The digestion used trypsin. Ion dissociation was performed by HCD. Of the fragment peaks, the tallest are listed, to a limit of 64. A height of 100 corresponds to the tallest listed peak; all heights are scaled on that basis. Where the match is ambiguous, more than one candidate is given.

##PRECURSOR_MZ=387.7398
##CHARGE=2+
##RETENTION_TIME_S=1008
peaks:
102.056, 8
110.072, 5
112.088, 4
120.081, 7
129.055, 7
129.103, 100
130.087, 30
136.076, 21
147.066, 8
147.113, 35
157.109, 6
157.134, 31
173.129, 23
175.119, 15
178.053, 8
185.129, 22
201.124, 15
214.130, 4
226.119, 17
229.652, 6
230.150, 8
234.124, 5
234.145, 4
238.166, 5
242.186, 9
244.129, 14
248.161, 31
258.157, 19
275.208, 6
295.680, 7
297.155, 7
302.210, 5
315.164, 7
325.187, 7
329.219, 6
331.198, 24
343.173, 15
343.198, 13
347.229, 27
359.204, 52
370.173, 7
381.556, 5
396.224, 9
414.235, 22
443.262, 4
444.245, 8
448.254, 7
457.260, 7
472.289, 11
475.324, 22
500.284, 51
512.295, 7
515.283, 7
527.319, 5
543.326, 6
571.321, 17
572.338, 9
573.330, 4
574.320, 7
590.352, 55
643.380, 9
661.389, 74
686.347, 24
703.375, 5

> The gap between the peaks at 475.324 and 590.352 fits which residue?
The distance between the peaks is 115.028, which fits the residue mass of aspartate (D), 115.027.

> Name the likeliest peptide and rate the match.
LADKVTK
Confidence: confident

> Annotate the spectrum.
147.113 = y1, 248.161 = y2, 347.229 = y3, 475.324 = y4, 238.166 = y4^2, 590.352 = y5, 295.680 = y5^2, 661.389 = y6, 331.198 = y6^2, 185.129 = b2, 527.319 = b5, 129.103 = y1-18, 130.087 = y1-17, 230.150 = y2-18, 329.219 = y3-18, 229.652 = y4-17^2, 572.338 = y5-18, 573.330 = y5-17, 643.380 = y6-18, 157.134 = a2, 173.129 = VT-28 internal, 201.124 = VT internal, 244.129 = DK internal, 315.164 = ADK internal, 343.198 = DKV internal, 414.235 = ADKV internal, 444.245 = DKVT internal

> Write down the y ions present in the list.
y1, y2, y3, y4, y5 and y6.

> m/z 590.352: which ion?
Peak at m/z 590.352, assigned y5: the last 5 residues (DKVTK), charge 1+.

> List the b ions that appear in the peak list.
b2 and b5.

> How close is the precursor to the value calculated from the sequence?
The calculated value is m/z 387.7396, and the resulting error is +0.4 ppm.